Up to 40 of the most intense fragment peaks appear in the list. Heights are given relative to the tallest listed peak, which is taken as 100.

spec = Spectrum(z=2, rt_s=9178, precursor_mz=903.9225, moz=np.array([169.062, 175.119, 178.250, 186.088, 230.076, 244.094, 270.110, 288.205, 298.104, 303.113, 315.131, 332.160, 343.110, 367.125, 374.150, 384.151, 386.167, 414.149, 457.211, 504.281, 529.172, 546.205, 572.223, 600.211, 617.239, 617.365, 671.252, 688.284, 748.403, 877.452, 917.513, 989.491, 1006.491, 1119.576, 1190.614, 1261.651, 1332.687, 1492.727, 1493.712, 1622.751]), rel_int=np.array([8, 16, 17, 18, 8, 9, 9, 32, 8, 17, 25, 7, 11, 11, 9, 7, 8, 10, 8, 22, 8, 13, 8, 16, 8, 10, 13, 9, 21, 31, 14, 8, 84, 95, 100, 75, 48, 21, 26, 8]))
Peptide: ANEC(+57.02)AAAIEEMISELR
How sure: 99%
Mass error: +0.9 ppm | Share of listed intensity explained: 81% | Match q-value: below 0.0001 | Protein match: K Homology domain-containing protein (vgln-1, Q17832) | Precursor neutral mass: 1805.830 Da | Residues the ladder does not order: A1-N2, S13-E14
Annotation: 169.062: b2-17; 175.119: y1; 186.088: b2; 244.094: internal NE; 288.205: y2; 298.104: b3-17; 303.113: internal C(+57.02)AA; 315.131: b3; 374.150: internal C(+57.02)AAA; 504.281: y4; 529.172: b5-17; 546.205: b5; 600.211: b6-17; 617.239: b6; 617.365: y5; 671.252: b7-17; 748.403: y6; 877.452: y7; 1006.491: y8; 1119.576: y9; 1190.614: y10; 1261.651: y11; 1332.687: y12; 1492.727: y13

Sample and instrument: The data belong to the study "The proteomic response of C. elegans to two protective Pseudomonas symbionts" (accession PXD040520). The biological source of the sample is Caenorhabditis elegans. Sample details: material: whole body; genotype: wild type; treatment: Pseudomonas lurida MYb11; time: 12 h post L4 (young adult); medium: peptone-free medium plates. The proteins were cleaved with trypsin. Acquisition: HCD on Orbitrap Fusion Lumos.